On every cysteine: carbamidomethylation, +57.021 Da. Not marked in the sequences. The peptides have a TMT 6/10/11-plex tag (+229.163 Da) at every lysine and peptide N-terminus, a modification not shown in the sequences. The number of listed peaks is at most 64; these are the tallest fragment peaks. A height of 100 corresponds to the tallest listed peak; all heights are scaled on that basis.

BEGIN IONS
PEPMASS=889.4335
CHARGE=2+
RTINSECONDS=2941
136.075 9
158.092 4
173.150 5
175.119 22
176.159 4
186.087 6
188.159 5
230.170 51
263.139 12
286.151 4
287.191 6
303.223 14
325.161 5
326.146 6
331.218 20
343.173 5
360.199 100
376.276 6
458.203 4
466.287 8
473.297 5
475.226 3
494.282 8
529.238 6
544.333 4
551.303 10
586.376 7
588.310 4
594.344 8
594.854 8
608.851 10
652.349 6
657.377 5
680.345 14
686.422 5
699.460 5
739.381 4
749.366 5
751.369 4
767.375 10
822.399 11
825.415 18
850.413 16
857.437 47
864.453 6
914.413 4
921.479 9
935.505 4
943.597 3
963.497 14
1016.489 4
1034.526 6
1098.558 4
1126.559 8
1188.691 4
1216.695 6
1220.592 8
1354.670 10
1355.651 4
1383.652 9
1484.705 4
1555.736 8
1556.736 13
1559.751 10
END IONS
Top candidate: TYGESM[Oxidation]LYLDGQR - confident, 99%
Chemical formula: C74[13C]4H121N18[15N]O26S | Calculated mass: 1776.8555 Da | Share of listed intensity explained: 67% | Bond coverage: 11 of 12 | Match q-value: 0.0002 | Neutral mass: 1776.852 Da
Ions assigned:
imm Y: 136.075
y1-NH3: 158.092
y1: 175.119
tag ion: 230.170
y2-NH3: 286.151
a1: 303.223
b1: 331.218
y3-NH3: 343.173
y3: 360.199
y4-NH3: 458.203
a2: 466.287
y4: 475.226
b2: 494.282
b3: 551.303
y5: 588.310
a4: 652.349
b4: 680.345
a5: 739.381
b5-H2O: 749.366
y6: 751.369
b5: 767.375
b6-CH4SO: 850.413
parent-CH4SO++: 857.437
y7: 864.453
b6: 914.413
b7-CH4SO: 963.497
y9-CH4SO: 1034.526
b8-CH4SO: 1126.559
y11-CH4SO: 1220.592
b10-CH4SO: 1354.670
y12-CH4SO: 1383.652

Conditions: Organisms in this study: Homo sapiens and Mus musculus. Proteins were subjected to digestion with trypsin. Peptides were fragmented with HCD.